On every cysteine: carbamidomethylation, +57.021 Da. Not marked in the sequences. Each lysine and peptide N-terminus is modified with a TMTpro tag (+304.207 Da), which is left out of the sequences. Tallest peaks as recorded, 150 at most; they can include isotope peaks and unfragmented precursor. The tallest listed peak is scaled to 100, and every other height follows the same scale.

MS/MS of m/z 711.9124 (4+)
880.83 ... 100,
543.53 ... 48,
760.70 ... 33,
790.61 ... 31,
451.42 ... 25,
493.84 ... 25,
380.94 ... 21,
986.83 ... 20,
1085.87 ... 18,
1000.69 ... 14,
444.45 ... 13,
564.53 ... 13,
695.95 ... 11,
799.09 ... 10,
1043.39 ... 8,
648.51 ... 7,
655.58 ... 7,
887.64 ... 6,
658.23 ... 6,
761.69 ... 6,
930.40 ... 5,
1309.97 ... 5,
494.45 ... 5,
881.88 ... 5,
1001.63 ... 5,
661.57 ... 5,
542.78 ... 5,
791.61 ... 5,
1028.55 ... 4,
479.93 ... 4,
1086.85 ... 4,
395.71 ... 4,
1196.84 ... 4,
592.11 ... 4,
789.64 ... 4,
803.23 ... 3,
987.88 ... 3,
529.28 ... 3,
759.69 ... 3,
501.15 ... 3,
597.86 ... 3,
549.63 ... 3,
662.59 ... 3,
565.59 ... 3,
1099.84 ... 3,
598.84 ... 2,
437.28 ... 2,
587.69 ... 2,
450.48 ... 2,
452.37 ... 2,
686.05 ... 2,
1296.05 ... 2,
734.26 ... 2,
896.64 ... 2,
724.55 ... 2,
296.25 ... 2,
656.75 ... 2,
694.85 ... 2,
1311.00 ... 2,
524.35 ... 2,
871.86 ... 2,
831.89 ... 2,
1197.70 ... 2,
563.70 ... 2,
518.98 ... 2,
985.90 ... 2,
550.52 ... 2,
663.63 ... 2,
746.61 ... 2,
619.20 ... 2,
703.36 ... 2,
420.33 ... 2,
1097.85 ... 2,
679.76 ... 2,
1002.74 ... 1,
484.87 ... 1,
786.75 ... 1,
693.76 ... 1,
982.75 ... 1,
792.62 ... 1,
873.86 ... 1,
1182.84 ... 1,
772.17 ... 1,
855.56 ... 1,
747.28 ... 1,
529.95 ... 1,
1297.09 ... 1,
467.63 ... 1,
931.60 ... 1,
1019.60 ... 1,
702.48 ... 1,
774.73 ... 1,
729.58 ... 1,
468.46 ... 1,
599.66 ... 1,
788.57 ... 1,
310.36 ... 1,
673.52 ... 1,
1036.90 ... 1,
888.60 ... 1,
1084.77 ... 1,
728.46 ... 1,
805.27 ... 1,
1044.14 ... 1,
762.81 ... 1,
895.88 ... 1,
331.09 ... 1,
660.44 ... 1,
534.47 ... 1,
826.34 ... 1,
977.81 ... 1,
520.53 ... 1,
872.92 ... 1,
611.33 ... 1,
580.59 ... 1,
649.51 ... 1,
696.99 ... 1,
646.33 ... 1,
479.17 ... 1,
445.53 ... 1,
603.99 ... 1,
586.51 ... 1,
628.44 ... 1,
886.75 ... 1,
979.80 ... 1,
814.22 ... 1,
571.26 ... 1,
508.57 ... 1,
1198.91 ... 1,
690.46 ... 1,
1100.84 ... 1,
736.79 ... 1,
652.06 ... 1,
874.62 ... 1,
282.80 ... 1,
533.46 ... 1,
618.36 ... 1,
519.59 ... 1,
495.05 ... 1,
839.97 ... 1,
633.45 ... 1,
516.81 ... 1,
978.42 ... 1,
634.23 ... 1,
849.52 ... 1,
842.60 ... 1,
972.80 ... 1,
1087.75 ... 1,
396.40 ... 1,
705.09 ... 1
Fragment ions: {"380.94": "y4 2+", "444.45": "b5 2+", "451.42": "y1", "452.37": "y1 isotope", "493.84": "b6 2+", "543.53": "b7 2+", "564.53": "y2", "565.59": "y2 isotope", "661.57": "b3", "662.59": "b3 isotope", "760.70": "y4", "761.69": "y4 isotope", "790.61": "b4", "791.61": "b4 isotope", "880.83": "y13 2+", "887.64": "b5", "888.60": "b5 isotope", "930.40": "y14 2+", "986.83": "b15 2+ or b6", "1043.39": "b16 2+", "1085.87": "b7", "1086.85": "b7 isotope"}
Proposed peptide: DLQEPVVPDPDVSIYLPVLK (firm, 99%)
Modified residues: only the fixed ones
Elemental formula: C120[13C]14H216N24[15N]4O38
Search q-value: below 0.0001
Source protein: Checkpoint protein HUS1 (HUS1, O60921)
Residues: 145-164
Taxon: Homo sapiens
Measured neutral mass: 2843.620 Da

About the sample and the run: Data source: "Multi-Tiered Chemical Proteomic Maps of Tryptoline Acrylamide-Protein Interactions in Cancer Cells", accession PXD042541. Organism(s): Homo sapiens. Conditions of this sample: strain: Ramos; material: cells. Digestion of the proteins employed trypsin. Precursor fragmentation: CID. Low-resolution MS/MS; allow 0.5 m/z on fragment masses.